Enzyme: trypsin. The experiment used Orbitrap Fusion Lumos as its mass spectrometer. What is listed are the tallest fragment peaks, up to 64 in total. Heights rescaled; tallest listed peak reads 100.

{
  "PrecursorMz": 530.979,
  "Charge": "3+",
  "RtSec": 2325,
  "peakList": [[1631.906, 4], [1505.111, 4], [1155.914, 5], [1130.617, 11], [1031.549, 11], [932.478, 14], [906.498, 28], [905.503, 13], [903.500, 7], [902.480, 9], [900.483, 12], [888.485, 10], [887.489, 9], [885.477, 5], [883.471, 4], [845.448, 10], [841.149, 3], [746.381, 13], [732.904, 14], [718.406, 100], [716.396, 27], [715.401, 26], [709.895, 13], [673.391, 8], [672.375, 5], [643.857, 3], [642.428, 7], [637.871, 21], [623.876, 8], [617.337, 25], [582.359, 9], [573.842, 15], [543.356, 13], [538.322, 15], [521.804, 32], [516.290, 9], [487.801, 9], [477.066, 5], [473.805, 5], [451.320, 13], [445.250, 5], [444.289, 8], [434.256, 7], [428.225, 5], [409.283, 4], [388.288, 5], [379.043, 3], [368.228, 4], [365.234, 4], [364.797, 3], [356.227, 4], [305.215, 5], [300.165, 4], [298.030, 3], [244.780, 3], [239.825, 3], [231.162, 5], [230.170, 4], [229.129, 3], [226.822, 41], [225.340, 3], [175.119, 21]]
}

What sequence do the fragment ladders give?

Precursor record: m/z 530.979 | charge 3+ | neutral mass 1589.915 Da.

y ladder from the C-terminus, baseline water + proton = 19.018:
y1 175.119: +156.101 = R
y 445.250: +270.131 = a gap consistent with N + R
y 516.290: +71.040 = A
y 617.337: +101.047 = T
y 746.381: +129.044 = E
y 845.448: +99.067 = V
y 932.478: +87.030 = S
y 1031.549: +99.071 = V
y 1130.617: +99.068 = V
Delta (MH+ - last y): 460.31 = R with the terminal +304.21

Together the steps give [+304.2071]-RVVSVETA<gap 270.131>R, with each open stretch written as its mass.

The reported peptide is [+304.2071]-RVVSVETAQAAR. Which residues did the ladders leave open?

Gap 270.131 -> QAA (270.133)
Whole peptide: calculated 1589.917 Da, measured 1589.915.

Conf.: 99%
Assignments: y1 = 175.119; y2-NH3 = 229.129; b1^2+ = 231.162; y3-NH3 = 300.165; whole tag = 305.215; b4-NH3^2+ = 365.234; y4-NH3 = 428.225; y4 = 445.250; b6^2+ = 487.801; y5 = 516.290; b7^2+ = 538.322; b2-NH3 = 543.356; b8^2+ = 573.842; y6 = 617.337; b9^2+ = 637.871; b3-NH3 = 642.428; b10^2+ = 673.391; y7 = 746.381; y8 = 845.448; y9 = 932.478; y10 = 1031.549; y11 = 1130.617